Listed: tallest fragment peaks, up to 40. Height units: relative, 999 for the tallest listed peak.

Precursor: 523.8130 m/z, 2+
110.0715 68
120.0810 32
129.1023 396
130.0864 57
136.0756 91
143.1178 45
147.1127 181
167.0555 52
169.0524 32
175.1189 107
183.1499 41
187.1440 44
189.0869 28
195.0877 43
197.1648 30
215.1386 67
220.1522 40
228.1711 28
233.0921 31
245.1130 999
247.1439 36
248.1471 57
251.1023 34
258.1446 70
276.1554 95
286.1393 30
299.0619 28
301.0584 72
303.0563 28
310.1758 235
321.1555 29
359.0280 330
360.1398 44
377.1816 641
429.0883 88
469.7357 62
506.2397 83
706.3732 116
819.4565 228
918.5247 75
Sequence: KVISSASAGVK
Conf.: confident, 99%
Competing matches: none
PTMs: none | Formula: C45H83N13O15 | Error: -1.6 ppm | Share of listed intensity explained: 29% | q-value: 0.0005 | Taxon: Phaffia rhodozyma
Annotated peaks:
  129.1023 y1-H2O
  130.0864 y1-NH3
  147.1127 y1
  228.1711 b2
  258.1446 y6-NH3^2
  310.1758 y7^2
  706.3732 y8
  819.4565 y9
  918.5247 y10

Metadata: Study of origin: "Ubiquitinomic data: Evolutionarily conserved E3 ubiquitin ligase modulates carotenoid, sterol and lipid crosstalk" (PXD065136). The sample comes from Phaffia rhodozyma. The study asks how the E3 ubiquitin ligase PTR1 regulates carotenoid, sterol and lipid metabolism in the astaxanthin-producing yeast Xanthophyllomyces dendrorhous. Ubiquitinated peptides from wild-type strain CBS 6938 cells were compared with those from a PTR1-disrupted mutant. Sample conditions: strain: CBS 6938; material: cells; time: 12 h culture; extract: K-ε-GG ubiquitin remnant peptide enrichment. enzyme=trypsin. The fragmentation method was HCD, and the measurements were made on Q Exactive HF-X.